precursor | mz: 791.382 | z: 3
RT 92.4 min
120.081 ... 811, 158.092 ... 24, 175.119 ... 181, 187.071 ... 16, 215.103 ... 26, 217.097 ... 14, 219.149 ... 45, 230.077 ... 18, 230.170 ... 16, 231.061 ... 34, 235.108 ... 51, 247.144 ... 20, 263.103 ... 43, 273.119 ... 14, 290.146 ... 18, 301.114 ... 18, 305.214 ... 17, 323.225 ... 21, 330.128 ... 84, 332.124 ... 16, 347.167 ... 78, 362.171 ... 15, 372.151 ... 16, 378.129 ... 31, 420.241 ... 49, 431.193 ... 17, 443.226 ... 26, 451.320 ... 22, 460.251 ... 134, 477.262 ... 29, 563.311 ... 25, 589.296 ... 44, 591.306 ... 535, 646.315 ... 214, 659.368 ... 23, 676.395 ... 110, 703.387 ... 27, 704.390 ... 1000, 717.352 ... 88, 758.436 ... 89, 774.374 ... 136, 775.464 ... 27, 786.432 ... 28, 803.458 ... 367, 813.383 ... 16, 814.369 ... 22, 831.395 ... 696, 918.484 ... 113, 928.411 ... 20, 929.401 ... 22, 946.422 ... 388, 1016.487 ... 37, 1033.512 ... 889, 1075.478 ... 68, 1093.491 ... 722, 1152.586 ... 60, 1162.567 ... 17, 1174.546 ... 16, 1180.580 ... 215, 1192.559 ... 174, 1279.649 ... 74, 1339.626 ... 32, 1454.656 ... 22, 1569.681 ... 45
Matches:
* (tmtpro)-DGNLVDDFVFDGGAGEIGDR (secure)
Modified residues: a TMTpro tag on the N-terminus
Bond coverage: 19 of 19
Protein match: L-2-hydroxyglutarate dehydrogenase, mitochondrial (L2hgdh, D3ZVS2)
Location: 420-439
Measured neutral mass: 2371.124 Da
Fragment annotation: Imm-F (120.081), y1-17 (158.092), y1 (175.119), int GE (187.071), int VD (215.103), int FV-28 (219.149), int DGG (230.077), int DD (231.061), int DF-28 (235.108), int FV (247.144), int DF (263.103), y2-17 (273.119), y2 (290.146), int DGGA (301.114), whole tag (305.214), int VDD (330.128), y3 (347.167), int DFV (362.171), int DDF (378.129), b1 (420.241), y4-17 (443.226), y4 (460.251), b2 (477.262), a3 (563.311), y5 (589.296), b3 (591.306), y6 (646.315), a4 (676.395), b4 (704.390), y7 (717.352), y8 (774.374), a5 (775.464), b5-17 (786.432), b5 (803.458), y9-18 (813.383), y9-17 (814.369), y9 (831.395), b6 (918.484), y10-18 (928.411), y10-17 (929.401), y10 (946.422), b7-17 (1016.487), b7 (1033.512), y11-18 (1075.478), y11 (1093.491), a8 (1152.586), b8-18 (1162.567), y12-18 (1174.546), b8 (1180.580), y12 (1192.559), b9 (1279.649), y13 (1339.626), y14 (1454.656), y15 (1569.681)

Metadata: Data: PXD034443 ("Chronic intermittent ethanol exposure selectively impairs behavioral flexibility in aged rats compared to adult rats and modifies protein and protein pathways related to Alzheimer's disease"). Organism: Rattus norvegicus. Sample details: material: hippocampus; time: aged (70 weeks old at start); tmt mix: ethanol gavage and water gavage rats; fraction: 10. The protein sample was treated with trypsin for digestion. The mass spectrometer used for acquisition was Q Exactive HF.